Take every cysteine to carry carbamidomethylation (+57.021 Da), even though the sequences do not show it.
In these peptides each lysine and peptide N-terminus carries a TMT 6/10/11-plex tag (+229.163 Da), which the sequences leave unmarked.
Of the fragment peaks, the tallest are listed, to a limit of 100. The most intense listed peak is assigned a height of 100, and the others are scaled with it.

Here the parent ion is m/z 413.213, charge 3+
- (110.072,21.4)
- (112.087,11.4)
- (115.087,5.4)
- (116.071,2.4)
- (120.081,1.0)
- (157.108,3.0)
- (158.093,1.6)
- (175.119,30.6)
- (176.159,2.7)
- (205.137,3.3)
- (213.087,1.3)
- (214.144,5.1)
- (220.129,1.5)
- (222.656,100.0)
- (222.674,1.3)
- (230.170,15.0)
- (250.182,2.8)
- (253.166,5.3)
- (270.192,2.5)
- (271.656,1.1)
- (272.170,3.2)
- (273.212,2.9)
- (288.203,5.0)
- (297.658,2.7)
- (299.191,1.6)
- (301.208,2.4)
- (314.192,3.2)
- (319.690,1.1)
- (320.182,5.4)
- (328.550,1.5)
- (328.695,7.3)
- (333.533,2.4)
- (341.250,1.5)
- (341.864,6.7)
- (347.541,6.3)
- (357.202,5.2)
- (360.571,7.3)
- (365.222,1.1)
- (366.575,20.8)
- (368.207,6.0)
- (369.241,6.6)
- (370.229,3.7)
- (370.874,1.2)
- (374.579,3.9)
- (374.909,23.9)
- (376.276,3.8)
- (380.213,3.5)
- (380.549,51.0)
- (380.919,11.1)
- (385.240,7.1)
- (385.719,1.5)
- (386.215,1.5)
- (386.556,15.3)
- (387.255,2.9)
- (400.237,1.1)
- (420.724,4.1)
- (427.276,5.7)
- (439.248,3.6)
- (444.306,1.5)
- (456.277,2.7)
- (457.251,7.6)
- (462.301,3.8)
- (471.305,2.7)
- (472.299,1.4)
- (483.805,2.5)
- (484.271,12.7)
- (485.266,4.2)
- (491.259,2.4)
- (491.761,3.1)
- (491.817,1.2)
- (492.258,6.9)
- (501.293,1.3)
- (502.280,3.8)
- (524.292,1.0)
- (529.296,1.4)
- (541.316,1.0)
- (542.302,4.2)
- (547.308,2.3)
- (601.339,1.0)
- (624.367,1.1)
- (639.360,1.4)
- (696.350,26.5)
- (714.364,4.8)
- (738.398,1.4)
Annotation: 175.119 y1 | 444.306 y3 | 222.656 y3^2 | 328.695 y5^2 | 385.719 y6^2 | 301.208 b1 | 157.108 y1-18 | 158.093 y1-17 | 314.192 y2-17 | 427.276 y3-17 | 214.144 y3-17^2 | 541.316 y4-18 | 542.302 y4-17 | 271.656 y4-17^2 | 639.360 y5-17 | 319.690 y5-18^2 | 320.182 y5-17^2 | 370.229 b2-98 | 484.271 b3-98 | 696.350 b5-98 | 273.212 a1 | 213.087 internal PD | 270.192 internal LR | 112.087 R-17 immonium | 230.170 intact tag
Top hit: AS[+79.9663]NPDLRR - 95%
Chemical formula: C45[13C]4H86N16[15N]O18P
Intensity explained: 44%
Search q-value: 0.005
Neutral mass: 1236.617 Da
Order taken from the database: P4-D5, L6-R7

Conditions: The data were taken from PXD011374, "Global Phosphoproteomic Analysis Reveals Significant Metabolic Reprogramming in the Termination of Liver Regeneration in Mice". The biological material was derived from Mus musculus. Recorded for this sample: material: liver; extract: phosphopeptides (IMAC enrichment). Enzyme: trypsin. Fragmentation by HCD; spectra measured on Q Exactive Plus.